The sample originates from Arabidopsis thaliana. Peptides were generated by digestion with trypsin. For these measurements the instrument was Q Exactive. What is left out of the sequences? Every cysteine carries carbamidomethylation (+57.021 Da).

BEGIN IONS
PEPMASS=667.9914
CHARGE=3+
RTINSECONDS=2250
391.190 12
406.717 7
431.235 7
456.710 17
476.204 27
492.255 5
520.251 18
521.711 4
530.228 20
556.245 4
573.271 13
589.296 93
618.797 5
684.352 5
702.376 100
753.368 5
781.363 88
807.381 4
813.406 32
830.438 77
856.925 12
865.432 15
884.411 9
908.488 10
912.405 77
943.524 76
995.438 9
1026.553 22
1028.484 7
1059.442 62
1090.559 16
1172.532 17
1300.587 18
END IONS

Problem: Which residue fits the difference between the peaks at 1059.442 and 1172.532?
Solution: Gap 113.090: leucine or isoleucine (L/I), residue mass 113.084.

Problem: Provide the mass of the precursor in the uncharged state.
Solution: Neutral mass: 2000.952 Da; formula: (m/z − 1.00728) × 3.

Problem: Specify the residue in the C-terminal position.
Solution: That is arginine (R).

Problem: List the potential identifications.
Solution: AHPDVFNMM[+15.9949]LQILEDGR [confident, 99%]

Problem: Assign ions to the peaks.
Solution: 391.19: b7^2, 406.72: y7-18^2, 456.71: b8^2, 476.20: y4, 492.26: a5, 520.25: b5, 521.71: b9-17^2, 530.23: b9^2, 573.27: int(PDVFN), 589.30: y5, 702.38: y6, 753.37: a7, 781.36: b7, 813.41: y7-17, 830.44: y7, 884.41: a8, 912.41: b8, 943.52: y8, 995.44: b9-64, 1059.44: b9, 1090.56: y9, 1172.53: b10, 1300.59: b11

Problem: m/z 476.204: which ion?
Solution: You are looking at y4 at m/z 476.204, which corresponds to the last 4 residues (EDGR), charge 1+.

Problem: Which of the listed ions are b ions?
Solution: b5, b7, b8, b9, b10 and b11.

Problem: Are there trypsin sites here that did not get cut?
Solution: No, none.

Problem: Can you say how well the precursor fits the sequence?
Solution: The deviation from the calculated m/z of 667.9889 is +3.8 ppm.